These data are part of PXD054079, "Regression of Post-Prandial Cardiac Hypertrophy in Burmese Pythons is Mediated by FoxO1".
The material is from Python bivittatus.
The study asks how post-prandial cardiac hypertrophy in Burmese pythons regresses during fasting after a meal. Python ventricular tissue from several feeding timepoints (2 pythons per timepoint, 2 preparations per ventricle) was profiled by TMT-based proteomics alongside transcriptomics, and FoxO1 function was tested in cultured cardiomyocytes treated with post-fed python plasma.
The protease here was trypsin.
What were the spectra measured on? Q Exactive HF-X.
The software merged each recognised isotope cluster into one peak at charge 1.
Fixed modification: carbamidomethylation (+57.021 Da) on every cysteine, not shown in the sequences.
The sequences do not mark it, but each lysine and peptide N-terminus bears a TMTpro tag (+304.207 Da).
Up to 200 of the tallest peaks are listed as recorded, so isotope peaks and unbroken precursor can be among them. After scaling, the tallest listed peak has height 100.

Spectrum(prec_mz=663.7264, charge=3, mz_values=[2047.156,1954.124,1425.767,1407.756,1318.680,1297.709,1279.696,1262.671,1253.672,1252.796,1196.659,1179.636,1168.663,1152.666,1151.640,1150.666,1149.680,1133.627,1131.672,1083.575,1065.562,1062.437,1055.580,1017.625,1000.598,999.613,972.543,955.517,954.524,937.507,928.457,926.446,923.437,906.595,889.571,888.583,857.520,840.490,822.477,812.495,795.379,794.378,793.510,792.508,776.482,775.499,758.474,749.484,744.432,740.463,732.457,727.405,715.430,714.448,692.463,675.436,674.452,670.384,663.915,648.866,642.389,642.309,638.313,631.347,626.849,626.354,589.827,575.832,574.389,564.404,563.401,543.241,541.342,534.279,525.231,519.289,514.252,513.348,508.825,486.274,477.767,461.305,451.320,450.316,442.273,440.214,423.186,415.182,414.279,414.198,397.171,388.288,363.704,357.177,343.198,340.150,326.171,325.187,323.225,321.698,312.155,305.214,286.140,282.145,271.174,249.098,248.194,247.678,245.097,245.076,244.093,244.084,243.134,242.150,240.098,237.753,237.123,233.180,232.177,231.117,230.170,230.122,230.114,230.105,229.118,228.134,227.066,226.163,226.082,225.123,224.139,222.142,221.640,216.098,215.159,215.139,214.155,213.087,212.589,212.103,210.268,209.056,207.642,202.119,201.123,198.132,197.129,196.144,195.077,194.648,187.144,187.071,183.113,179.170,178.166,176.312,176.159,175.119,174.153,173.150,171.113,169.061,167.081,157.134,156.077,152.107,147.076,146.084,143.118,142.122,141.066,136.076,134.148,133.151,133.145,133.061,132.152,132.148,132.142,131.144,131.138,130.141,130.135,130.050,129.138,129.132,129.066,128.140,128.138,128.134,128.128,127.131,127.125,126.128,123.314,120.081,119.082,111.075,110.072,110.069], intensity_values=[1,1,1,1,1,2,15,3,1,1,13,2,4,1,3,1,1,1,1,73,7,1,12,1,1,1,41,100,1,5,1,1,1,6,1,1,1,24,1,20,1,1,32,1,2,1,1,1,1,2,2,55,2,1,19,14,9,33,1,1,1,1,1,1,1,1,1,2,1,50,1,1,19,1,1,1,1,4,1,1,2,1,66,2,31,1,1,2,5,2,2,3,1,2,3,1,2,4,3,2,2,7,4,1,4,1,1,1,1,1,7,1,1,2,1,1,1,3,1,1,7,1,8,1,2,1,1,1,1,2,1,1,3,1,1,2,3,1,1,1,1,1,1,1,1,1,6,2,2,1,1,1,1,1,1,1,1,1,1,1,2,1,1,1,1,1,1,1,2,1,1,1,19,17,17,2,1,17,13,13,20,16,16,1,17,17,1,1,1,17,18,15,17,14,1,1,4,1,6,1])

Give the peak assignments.
110.072 imm H, 111.075 imm H 13C, 126.128 reporter, 127.125 reporter, 127.131 reporter, 128.128 reporter, 128.134 reporter, 128.138 reporter, 128.140 reporter, 129.132 reporter, 129.138 reporter, 130.135 reporter, 130.141 reporter, 131.138 reporter, 131.144 reporter, 132.142 reporter, 132.148 reporter, 132.152 reporter, 133.145 reporter, 133.151 reporter, 134.148 reporter, 143.118 int GL-CO, 169.061 int EG-H2O, 171.113 int GL, 187.071 int EG, 187.144 int LT-CO, 197.129 int LT-H2O, 198.132 int LT-H2O 13C, 201.123 int VE-CO, 202.119 int TQ-CO, 212.103 int TQ-H2O, 214.155 int QL-CO, 215.139 int LT, 215.159 int QL-CO 13C, 216.098 int DQ-CO, 221.640 b1 2+, 222.142 b1 2+ 13C, 226.163 y1 2+, 229.118 int VE, 230.114 int TQ, 230.122 int VE 13C, 231.117 int TQ 13C, 242.150 int QL, 244.093 int DQ, 245.097 int DQ 13C, 271.174 b2 2+, 286.140 int VEG, 305.214 tag ion, 325.187 int QLT-H2O, 343.198 int QLT, 357.177 int LDQ, 414.198 int GLDQ, 414.279 a1, 415.182 int EGLD, 442.273 b1, 451.320 y1, 508.825 y6-H2O 2+, 513.348 a2, 541.342 b2, 564.404 y2, 589.827 b8-H2O 2+, 642.389 a3, 670.384 b3, 674.452 y3-H2O, 675.436 y3-NH3, 692.463 y3, 727.405 b4, 775.499 y4-H2O, 776.482 y4-NH3, 793.510 y4, 812.495 a5, 822.477 b5-H2O, 840.490 b5, 888.583 y5-H2O, 889.571 y5-NH3, 906.595 y5, 937.507 b6-H2O, 955.517 b6, 1017.625 y6-NH3, 1055.580 a7, 1065.562 b7-H2O, 1083.575 b7, 1131.672 y7-H2O, 1149.680 y7, 1168.663 a8, 1179.636 b8-NH3, 1196.659 b8, 1279.696 b9-H2O, 1297.709 b9, 1407.756 b10-H2O, 1425.767 b10

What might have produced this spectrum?
HVEGLDQLTQLK
Certainty: 0.99
Other possibilities: none

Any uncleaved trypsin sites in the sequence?
The peptide contains none.

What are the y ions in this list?
y1, y2, y3, y4, y5 and y7.